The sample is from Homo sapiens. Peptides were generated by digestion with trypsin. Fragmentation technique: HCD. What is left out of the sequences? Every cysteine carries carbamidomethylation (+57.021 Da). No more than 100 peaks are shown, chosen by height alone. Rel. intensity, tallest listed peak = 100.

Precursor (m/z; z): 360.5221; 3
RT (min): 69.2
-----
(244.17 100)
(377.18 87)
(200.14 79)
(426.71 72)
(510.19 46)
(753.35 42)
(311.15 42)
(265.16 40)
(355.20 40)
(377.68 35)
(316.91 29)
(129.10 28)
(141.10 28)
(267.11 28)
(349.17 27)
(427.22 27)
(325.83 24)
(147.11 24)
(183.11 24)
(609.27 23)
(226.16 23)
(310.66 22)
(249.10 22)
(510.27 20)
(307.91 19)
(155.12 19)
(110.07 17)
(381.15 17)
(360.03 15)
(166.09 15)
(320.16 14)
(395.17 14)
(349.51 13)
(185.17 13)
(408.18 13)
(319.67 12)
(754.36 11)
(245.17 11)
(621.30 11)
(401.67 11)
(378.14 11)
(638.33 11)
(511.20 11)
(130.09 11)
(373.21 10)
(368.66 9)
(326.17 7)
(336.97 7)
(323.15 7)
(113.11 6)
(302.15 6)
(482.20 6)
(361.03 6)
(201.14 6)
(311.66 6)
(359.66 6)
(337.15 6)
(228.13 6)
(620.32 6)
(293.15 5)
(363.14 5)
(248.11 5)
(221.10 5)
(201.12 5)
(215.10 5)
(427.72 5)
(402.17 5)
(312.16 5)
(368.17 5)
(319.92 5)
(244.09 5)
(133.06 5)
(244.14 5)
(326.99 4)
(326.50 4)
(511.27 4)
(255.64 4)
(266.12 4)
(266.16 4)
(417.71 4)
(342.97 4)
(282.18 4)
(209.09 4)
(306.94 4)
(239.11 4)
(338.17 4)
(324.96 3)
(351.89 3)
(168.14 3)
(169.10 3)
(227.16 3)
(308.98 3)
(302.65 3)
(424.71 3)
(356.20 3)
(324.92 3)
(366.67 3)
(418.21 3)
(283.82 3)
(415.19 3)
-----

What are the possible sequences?
NLVDQHEPK (0.99)

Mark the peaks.
imm. H = 110.07, y1-H2O+ = 129.10, y1-NH3+ = 130.09, y1+ = 147.11, a2+ = 200.14, a2+ 13C = 201.14, int. VD = 215.10, y2-H2O+ = 226.16, y2-H2O+ 13C = 227.16, b2+ = 228.13, int. HE-CO = 239.11, int. DQ = 244.09, y2+ = 244.17, y2+ 13C = 245.17, int. HE-H2O = 249.10, y4++ = 255.64, int. QH = 266.12, int. HE = 267.11, y5-H2O++ = 310.66, y5-NH3++ = 311.15, y5-NH3++ 13C = 311.66, y5-NH3++ 13C2 = 312.16, y5++ = 319.67, y3-H2O+ = 355.20, y3-H2O+ 13C = 356.20, y6-H2O++ = 368.17, y3+ = 373.21, y6++ = 377.18, y6++ 13C = 377.68, int. DQH = 381.15, int. QHE = 395.17, y7-H2O++ = 417.71, y7-H2O++ 13C = 418.21, y7++ = 426.71, y7++ 13C = 427.22, y7++ 13C2 = 427.72, int. DQHE = 510.19, y4+ = 510.27, int. DQHE 13C = 511.20, y4+ 13C = 511.27, y5-H2O+ = 620.32, y5-NH3+ = 621.30, y5+ = 638.33, y6+ = 753.35, y6+ 13C = 754.36

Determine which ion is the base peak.
You are looking at y2+ at m/z 244.17, which corresponds to the last 2 residues (PK), charge 1+.

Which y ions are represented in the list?
y1, y2, y3, y4, y5, y6 and y7.